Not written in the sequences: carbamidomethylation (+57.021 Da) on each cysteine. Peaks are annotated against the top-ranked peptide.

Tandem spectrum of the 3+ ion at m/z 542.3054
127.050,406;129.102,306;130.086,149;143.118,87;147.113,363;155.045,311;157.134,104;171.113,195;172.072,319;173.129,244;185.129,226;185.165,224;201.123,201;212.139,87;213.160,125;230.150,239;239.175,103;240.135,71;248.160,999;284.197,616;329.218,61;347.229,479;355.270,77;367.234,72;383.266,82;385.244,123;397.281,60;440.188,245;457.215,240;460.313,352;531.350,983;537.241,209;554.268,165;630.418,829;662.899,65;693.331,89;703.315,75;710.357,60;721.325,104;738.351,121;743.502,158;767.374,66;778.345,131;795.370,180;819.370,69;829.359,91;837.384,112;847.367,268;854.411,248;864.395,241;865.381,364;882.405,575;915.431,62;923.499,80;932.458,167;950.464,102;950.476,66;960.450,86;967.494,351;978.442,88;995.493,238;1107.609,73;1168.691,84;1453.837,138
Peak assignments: 147.113 -> y1 +K | 248.160 -> y2 +T | 347.229 -> y3 +V | 460.313 -> y4 +L | 531.350 -> y5 +A | 630.418 -> y6 +V | 743.502 -> y7 +L | 1168.691 -> y12 | 662.899 -> y13 2+ +R | 1453.837 -> y14 +E | 172.072 -> b2 +GN | 457.215 -> b4 +ER | 554.268 -> b5 +P | 738.351 -> b7 +PS | 795.370 -> b8 +G | 882.405 -> b9 +S | 995.493 -> b10 +L | 129.102 -> y1-H2O | 130.086 -> y1-NH3 | 230.150 -> y2-H2O | 329.218 -> y3-H2O | 155.045 -> b2-NH3 | 440.188 -> b4-NH3 | 537.241 -> b5-NH3 | 721.325 -> b7-NH3 | 778.345 -> b8-NH3 | 864.395 -> b9-H2O | 865.381 -> b9-NH3 | 710.357 -> a7 | 767.374 -> a8 | 854.411 -> a9 | 967.494 -> a10 | 143.118 -> internal-VA-CO | 157.134 -> internal-AL-CO | 171.113 -> internal-VA | 173.129 -> internal-SL-CO | 185.129 -> internal-AL | 185.165 -> internal-LV-CO | 201.123 -> internal-SL | 213.160 -> internal-LV | 284.197 -> internal-LVA | 383.266 -> internal-VALV | 385.244 -> internal-ALVT | 397.281 -> internal-LVAL
Ranking:
1) GNERPPSGSLVALVTK (99%)
Modifications: none
Chemical formula: C70H121N21O23
Error: -0.0 ppm
Intensity explained: 84%
Backbone bonds with an ion: 13 of 15

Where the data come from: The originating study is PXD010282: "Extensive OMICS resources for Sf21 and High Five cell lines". The study's record names Spodoptera frugiperda and Trichoplusia ni. Sample conditions: strain: Sf21; material: cells; extract: tryptic peptides, high pH reversed-phase prefractionated; method: MaxQuant Andromeda peak list, HCD FTMS. Peptides were generated by digestion with trypsin. The peak lists were processed by MaxQuant, which moves fragments of known charge to their 1+ m/z.